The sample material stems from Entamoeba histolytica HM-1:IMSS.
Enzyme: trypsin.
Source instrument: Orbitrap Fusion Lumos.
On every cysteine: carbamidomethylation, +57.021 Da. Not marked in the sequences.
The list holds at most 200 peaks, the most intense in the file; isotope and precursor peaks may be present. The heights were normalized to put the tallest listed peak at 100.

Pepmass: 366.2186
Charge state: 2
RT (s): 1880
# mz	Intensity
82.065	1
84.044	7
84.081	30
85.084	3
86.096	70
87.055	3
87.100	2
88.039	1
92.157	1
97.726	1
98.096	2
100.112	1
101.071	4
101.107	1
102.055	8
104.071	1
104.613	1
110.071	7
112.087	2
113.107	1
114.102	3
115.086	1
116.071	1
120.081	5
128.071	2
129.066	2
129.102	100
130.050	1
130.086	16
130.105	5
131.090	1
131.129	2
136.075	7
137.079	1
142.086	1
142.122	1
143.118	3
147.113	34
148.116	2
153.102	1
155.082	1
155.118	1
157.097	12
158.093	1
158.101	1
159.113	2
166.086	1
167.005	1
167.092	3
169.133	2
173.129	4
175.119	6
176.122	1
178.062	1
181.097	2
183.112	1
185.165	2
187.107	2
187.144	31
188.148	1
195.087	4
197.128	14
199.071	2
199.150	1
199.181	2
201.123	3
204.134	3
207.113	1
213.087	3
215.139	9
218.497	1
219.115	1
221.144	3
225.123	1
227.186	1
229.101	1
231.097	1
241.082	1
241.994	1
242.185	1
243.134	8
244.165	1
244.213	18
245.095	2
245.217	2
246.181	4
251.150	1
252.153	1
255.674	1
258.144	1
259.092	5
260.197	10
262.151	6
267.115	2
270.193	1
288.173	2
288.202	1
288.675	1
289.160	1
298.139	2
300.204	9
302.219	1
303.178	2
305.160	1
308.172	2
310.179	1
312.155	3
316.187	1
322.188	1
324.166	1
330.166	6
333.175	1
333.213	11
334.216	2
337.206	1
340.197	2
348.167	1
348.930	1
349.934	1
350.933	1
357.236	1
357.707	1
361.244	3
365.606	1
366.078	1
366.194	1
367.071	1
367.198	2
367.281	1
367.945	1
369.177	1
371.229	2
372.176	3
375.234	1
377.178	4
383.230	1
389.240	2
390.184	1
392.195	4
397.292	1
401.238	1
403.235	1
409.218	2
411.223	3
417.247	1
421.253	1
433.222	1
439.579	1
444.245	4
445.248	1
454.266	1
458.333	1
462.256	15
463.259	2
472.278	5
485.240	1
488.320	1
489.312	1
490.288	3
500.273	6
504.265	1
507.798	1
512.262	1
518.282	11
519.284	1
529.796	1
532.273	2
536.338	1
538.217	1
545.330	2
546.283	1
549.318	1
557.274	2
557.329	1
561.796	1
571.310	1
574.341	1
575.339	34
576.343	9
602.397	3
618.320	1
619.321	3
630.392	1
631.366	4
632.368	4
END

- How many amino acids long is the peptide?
  It has 7 residues.

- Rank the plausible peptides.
  #1 GVIESVK (high, 95%)

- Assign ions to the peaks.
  [(147.113, "y1"), (246.181, "y2"), (333.213, "y3"), (462.256, "y4"), (575.339, "y5"), (288.173, "y5(2+)"), (157.097, "b2"), (130.086, "y1-NH3"), (316.187, "y3-NH3"), (444.245, "y4-H2O"), (557.329, "y5-H2O"), (129.102, "a2"), (242.185, "a3"), (357.707, "precursor-NH3(2+)"), (159.113, "int(SV-CO)"), (187.107, "int(SV)"), (215.139, "int(IE-CO)"), (225.123, "int(IE-H2O)"), (243.134, "int(IE)"), (312.155, "int(IES-H2O)"), (330.166, "int(IES)"), (84.044, "Imm-E-H2O"), (84.081, "Imm-K-NH3"), (86.096, "Imm-L/I"), (101.107, "Imm-K"), (102.055, "Imm-E"), (85.084, "Imm-K-NH3+i"), (87.100, "Imm-L/I+i"), (130.105, "a2+i"), (131.090, "y1-NH3+i"), (148.116, "y1+i"), (158.101, "b2+i"), (288.675, "y5(2+)+i"), (334.216, "y3+i"), (445.248, "y4-H2O+i"), (463.259, "y4+i"), (576.343, "y5+i")]

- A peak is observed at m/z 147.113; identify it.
  That peak, m/z 147.113, is y1: the last residue (K), charge 1+.

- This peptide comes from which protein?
  EH-domain containing protein, putative (EHI_152680, C4LSV2), residues 200 to 206.

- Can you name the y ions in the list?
  y1, y2, y3, y4 and y5.